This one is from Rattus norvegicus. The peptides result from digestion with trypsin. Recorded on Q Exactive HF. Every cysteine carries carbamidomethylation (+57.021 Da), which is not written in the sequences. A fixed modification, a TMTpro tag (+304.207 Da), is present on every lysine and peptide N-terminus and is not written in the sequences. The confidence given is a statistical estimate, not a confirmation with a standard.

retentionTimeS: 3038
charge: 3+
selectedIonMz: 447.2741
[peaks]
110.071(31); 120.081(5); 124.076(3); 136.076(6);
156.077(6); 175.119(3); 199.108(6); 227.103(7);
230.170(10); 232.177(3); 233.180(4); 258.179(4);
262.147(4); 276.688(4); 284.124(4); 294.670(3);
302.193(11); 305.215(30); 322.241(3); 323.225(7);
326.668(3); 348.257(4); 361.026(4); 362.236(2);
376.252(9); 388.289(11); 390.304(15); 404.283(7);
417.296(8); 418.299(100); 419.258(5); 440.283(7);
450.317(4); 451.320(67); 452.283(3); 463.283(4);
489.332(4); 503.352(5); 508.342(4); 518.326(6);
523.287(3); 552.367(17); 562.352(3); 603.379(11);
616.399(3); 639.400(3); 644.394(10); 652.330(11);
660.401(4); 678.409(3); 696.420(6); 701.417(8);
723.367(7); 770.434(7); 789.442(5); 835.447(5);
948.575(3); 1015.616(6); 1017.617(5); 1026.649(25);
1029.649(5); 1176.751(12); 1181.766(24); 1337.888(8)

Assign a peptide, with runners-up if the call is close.
LPEGSTK, probability 0.99

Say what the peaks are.
m/z 276.688: y2++
m/z 284.124: internal-PEG
m/z 305.215: cleaved tag
m/z 390.304: a1
m/z 418.299: b1
m/z 451.320: y1
m/z 552.367: y2
m/z 616.399: a3
m/z 639.400: y3
m/z 644.394: b3
m/z 678.409: y4-H2O
m/z 696.420: y4
m/z 701.417: b4
m/z 770.434: b5-H2O